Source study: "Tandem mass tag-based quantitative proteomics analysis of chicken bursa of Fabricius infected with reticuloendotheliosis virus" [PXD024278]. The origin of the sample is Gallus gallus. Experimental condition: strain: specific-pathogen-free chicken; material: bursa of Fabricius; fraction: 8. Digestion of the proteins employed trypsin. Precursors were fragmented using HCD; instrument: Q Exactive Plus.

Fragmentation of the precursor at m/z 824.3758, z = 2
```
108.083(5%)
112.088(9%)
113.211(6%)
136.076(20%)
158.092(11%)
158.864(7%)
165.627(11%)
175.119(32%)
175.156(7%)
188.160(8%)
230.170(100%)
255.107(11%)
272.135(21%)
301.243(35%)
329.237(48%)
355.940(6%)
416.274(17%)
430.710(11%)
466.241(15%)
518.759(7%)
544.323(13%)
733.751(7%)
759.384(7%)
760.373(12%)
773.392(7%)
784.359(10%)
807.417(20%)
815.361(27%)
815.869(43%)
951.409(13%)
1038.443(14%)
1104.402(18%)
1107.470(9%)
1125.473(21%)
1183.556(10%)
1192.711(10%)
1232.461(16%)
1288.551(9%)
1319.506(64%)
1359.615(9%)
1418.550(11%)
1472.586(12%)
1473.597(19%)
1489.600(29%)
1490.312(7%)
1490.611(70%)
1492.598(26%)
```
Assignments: immonium R-NH3 112.088, immonium Y 136.076, y1-NH3 158.092, y1 175.119, cleaved tag 230.170, y2-NH3 272.135, a1 301.243, b1 329.237, b2 416.274, b3 544.323, y7 784.359, prec-H2O 2+ 815.361, prec-NH3 2+ 815.869, b6 951.409, b7 1038.443, y9 1104.402, b8-H2O 1107.470, b8 1125.473, y10 1232.461, b9 1288.551, y11 1319.506, b11 1473.597
Possible peptides: {"(tmt)-VSQC(cam)C(cam)SSSYANR": "99%"}
Mods: a TMT 6/10/11-plex tag on the N-terminus, carbamidomethylation on C4 and carbamidomethylation on C5
Precursor mass error: +1.6 ppm
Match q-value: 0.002
Taxon: Gallus gallus
Observed mass: 1646.737 Da
Stretches of unproven order: A10-N11